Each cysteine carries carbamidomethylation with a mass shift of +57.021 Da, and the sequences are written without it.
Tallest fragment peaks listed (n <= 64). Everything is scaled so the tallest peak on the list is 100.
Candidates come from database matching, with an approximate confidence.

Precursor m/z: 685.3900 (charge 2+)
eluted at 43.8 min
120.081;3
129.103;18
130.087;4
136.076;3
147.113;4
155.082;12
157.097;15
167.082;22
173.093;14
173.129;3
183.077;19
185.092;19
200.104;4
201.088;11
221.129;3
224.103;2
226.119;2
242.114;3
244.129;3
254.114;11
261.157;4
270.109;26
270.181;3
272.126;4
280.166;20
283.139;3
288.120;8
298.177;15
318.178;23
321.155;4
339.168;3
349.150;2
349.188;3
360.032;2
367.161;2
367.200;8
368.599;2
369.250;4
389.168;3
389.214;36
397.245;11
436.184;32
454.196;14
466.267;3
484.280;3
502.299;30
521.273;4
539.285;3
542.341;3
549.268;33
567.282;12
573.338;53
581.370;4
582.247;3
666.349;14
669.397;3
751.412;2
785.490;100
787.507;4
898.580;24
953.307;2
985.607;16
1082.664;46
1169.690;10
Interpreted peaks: 147.113 = y1 | 261.157 = y2 | 318.178 = y3 | 389.214 = y4 | 502.299 = y5 | 573.338 = y6 | 785.490 = y8 | 898.580 = y9 | 985.607 = y10 | 1082.664 = y11 | 1169.690 = y12 | 201.088 = b2 | 288.120 = b3 | 129.103 = y1-H2O | 130.087 = y1-NH3 | 244.129 = y2-NH3 | 669.397 = y7-NH3 | 183.077 = b2-H2O | 270.109 = b3-H2O | 367.161 = b4-H2O | 454.196 = b5-H2O | 567.282 = b6-H2O | 666.349 = b7-H2O | 173.093 = a2 | 157.097 = internal-SP-CO | 167.082 = internal-SP-H2O | 185.092 = internal-SP | 254.114 = internal-SPS-H2O | 272.126 = internal-SPS | 280.166 = internal-PSI-H2O | 298.177 = internal-PSI | 369.250 = internal-IALA | 397.245 = internal-PSIV | 581.370 = internal-PSIVIA
Ranking:
1) Q[Deamidated]ASPSIVIALAGNK	high, 99%
Mods: deamidation on Q1
Calculated monoisotopic mass: 1368.7613 Da
Precursor error: +3.0 ppm
Protein: Ras-related protein Rab-5B (RAB5B, P61020)
Protein positions: 121-134

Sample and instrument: Sample from Homo sapiens. Protein digestion was performed with trypsin. Ion dissociation was performed by HCD.